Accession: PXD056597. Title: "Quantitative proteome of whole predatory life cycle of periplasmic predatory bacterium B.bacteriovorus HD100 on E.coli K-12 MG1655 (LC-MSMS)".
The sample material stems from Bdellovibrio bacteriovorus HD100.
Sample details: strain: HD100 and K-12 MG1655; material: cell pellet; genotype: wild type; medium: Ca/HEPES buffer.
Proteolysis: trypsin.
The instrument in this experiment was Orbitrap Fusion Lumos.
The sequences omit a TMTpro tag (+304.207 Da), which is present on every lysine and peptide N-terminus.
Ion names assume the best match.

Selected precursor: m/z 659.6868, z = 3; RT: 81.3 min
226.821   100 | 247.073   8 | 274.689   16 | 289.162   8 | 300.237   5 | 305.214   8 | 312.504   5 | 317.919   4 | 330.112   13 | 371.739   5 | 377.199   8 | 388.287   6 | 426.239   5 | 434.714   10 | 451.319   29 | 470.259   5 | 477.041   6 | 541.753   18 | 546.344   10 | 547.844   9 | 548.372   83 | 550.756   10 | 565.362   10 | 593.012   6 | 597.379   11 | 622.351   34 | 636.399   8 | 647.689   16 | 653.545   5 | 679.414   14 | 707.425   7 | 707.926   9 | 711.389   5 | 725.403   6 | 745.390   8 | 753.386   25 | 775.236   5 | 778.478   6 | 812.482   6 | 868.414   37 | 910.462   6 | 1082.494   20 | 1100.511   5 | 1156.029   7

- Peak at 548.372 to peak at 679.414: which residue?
  The residue matching the gap of 131.042 is methionine (M), residue mass 131.040.

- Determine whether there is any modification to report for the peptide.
  No, there is none to report.

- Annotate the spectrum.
  y1+ +K: 451.319
y2+ +P: 548.372
y2++: 274.689
y3+ +M: 679.414
y4+ +V: 778.478
b3+ +GPY: 622.351
b4+ +M: 753.386
b5+ +D: 868.414
b7+ +MT: 1100.511
b7-H2O+: 1082.494
int(MD): 247.073
intact tag: 305.214

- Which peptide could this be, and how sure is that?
  GPYMDMTVVMPK (0.99)

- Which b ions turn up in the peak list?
  b3, b4, b5 and b7.

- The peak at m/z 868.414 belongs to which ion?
  m/z 868.414 is due to b5+, that is, the first 5 residues (GPYMD), charge 1+.